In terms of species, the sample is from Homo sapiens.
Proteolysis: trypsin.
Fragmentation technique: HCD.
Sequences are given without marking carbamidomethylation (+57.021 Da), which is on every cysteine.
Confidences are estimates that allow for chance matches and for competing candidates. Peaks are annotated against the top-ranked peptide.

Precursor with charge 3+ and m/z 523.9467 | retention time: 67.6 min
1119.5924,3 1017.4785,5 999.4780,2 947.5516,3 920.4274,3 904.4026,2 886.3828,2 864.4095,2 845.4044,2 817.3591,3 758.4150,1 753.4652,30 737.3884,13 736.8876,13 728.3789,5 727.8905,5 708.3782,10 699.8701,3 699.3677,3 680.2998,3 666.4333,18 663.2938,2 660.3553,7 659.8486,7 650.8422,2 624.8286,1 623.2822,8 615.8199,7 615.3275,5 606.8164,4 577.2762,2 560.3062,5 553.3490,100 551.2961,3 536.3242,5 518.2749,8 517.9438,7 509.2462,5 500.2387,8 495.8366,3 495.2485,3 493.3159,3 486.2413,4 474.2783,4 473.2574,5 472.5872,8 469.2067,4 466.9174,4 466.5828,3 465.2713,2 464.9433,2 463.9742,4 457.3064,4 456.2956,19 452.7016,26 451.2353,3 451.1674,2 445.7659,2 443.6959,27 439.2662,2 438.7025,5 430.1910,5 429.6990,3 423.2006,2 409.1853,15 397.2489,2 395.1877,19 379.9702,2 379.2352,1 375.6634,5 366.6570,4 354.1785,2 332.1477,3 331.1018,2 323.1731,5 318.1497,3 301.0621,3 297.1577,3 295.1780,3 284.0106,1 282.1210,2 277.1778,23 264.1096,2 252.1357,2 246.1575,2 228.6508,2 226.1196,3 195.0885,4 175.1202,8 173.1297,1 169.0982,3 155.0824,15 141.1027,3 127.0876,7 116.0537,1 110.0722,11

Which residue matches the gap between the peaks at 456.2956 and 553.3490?
The match is proline (P): gap 97.0534, residue mass 97.0528.

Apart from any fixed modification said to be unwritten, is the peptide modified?
No.

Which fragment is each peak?
175.1202 y1 +R
246.1575 y2 +A
456.2956 y4 +PI
228.6508 y4(2+)
553.3490 y5 +P
277.1778 y5(2+)
666.4333 y6 +L
753.4652 y7 +S
445.7659 y8(2+) +H
947.5516 y9 +G
474.2783 y9(2+)
1119.5924 y11 +GD
560.3062 y11(2+)
659.8486 y13(2+) +AQ
708.3782 y14(2+) +P
472.5872 y14(3+)
736.8876 y15(2+) +G
155.0824 b2 +PG
252.1357 b3 +P
323.1731 b4 +A
451.2353 b5 +Q
623.2822 b7 +GD
680.2998 b8 +G
817.3591 b9 +H
409.1853 b9(2+)
904.4026 b10 +S
452.7016 b10(2+)
1017.4785 b11 +L
509.2462 b11(2+)
439.2662 y4-NH3
536.3242 y5-NH3
465.2713 y9-H2O(2+)
551.2961 y11-H2O(2+)
615.3275 y12-H2O(2+)
615.8199 y12-NH3(2+)
650.8422 y13-H2O(2+)
699.3677 y14-H2O(2+)
699.8701 y14-NH3(2+)
728.3789 y15-NH3(2+)
886.3828 b10-H2O
443.6959 b10-H2O(2+)
999.4780 b11-H2O
500.2387 b11-H2O(2+)
127.0876 a2
295.1780 a4
517.9438 precursor-H2O(3+)
518.2749 precursor-NH3(3+)
141.1027 int PA-CO
169.0982 int PA
195.0885 int GH
226.1196 int GPA
264.1096 int GHS-H2O
282.1210 int GHS
297.1577 int PAQ
354.1785 int GPAQ
379.2352 int PPIA
469.2067 int PAQGD
110.0722 immonium H
660.3553 y13(2+) isotope
737.3884 y15(2+) isotope

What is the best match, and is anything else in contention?
PGPAQGDGHSLPPIAR 0.99